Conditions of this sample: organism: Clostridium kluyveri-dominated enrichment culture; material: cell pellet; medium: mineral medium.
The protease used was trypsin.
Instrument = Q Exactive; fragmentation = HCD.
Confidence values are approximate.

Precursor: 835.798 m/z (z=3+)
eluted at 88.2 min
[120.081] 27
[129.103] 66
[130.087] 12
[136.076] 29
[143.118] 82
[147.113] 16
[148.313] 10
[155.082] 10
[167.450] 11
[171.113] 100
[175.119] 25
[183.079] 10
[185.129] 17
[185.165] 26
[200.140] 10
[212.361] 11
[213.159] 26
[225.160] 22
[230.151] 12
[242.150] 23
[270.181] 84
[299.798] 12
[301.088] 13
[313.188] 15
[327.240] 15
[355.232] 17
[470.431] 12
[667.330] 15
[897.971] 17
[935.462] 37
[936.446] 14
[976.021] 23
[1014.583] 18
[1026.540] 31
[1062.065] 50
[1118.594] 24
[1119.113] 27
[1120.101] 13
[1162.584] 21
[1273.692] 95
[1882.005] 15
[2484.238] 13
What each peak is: 120.081 (immonium F); 136.076 (immonium Y); 143.118 (a2); 171.113 (b2); 175.119 (y1); 185.129 (int. LA); 185.165 (int. VL-CO); 213.159 (int. VL); 230.151 (int. TK); 270.181 (b3); 897.971 (y15++); 935.462 (y8); 976.021 (y17++); 1026.540 (y18++); 1062.065 (y19++); 1118.594 (y20++); 1273.692 (y11)
Matches:
1. AVVLATGVEYTKPLKGEQEFLGR [0.90]
PTMs: none
Formula: C114H185N29O34
Calculated monoisotopic mass: 2504.3639 Da
Bonds covered: 9 of 22
Observed mass: 2504.372 Da
Residues whose order the peaks leave open: A1-V2, G7-V8, E9-K12, P13-K15, G16-G22